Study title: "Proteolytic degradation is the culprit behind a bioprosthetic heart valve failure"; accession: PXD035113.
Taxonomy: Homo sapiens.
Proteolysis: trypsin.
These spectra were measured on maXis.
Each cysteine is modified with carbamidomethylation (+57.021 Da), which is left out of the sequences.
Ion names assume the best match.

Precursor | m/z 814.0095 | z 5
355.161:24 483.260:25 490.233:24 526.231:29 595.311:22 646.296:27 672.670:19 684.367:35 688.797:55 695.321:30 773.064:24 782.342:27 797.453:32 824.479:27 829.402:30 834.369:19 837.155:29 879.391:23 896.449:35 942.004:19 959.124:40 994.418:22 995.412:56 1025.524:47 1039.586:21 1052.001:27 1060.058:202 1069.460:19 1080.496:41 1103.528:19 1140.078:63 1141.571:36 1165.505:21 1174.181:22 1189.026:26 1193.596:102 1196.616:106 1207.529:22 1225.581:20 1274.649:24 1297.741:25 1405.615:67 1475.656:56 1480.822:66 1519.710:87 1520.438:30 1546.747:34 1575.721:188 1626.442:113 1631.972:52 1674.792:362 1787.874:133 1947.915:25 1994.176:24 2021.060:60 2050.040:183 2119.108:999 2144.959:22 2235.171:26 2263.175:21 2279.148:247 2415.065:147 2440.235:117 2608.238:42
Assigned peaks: y8 1039.586; y12 1480.822; y13++ 797.453; y18 2119.108; y18++ 1060.058; y19 2279.148; y19++ 1140.078; y20++ 1196.616; y22++ 1274.649; b5 483.260; b14 1405.615; b16 1575.721; b17 1674.792; b18 1787.874; b19 1947.915; b23+++ 782.342; internal APDA 355.161
Best match: KAPDAGGCLHADPDLGVLCPT(-h2o)GCQLQEALLQQERPIR (prob. 35%)
Observed mass: 4065.011 Da